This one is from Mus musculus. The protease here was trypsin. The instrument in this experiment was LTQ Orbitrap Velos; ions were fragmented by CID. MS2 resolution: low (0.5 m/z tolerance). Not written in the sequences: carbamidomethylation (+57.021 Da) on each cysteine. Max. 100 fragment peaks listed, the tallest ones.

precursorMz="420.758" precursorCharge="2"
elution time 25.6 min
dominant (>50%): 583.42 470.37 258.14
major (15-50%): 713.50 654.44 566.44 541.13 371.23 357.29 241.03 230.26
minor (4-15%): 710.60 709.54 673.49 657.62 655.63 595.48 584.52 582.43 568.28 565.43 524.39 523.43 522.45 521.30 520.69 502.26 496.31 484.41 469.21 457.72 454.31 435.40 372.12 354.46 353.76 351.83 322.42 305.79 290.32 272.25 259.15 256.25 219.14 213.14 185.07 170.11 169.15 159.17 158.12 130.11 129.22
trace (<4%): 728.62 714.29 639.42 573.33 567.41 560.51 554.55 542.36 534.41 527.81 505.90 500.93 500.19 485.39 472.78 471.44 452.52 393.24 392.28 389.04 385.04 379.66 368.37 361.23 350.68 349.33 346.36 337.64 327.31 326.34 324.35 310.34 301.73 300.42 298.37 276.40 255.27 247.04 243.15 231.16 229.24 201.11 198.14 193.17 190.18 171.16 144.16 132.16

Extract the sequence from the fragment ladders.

Precursor at m/z 420.758 and 2+, hence neutral mass 839.501 Da.

y fragments, read from the C-terminus, starting with one water and one proton (19.018):
y? 185.07: +166.05 = a gap (residues unknown)
y? 256.25: +71.18 = A
y? 357.29: +101.04 = T
y? 470.37: +113.08 = L/I
y? 583.42: +113.05 = L/I
y? 654.44: +71.02 = A
Spacing between the final y ion and MH+: 186.07 = W

In the b series, reading runs from the N-terminus and begins at a proton (1.007):
b2 258.14: +257.13 = tentatively A + W, or C(+57.02) + P, or E + K/Q, or R + T, order unknown
b3 371.23: +113.09 = L/I
b4 484.41: +113.18 = L/I
End of the b ladder to MH+ - H2O: 338.09 = a gap (residues unknown)

That gives WALLTA[166.05]; these steps do not settle the rest. L stands for leucine or isoleucine, which have the same mass.

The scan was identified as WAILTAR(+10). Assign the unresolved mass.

166.05 Da is R(+10), whose residues add up to 166.109.
Whole peptide: calculated 839.489 Da, measured 839.501.

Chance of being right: 0.99
Ions assigned:
185.07  y1
230.26  a2
256.25  y2
258.14  b2
357.29  y3
371.23  b3
372.12  b3 isotope
470.37  y4
471.44  y4 isotope
484.41  b4
565.43  y5-H2O
566.44  y5-NH3
583.42  y5
584.52  y5 isotope
654.44  y6
655.63  y6 isotope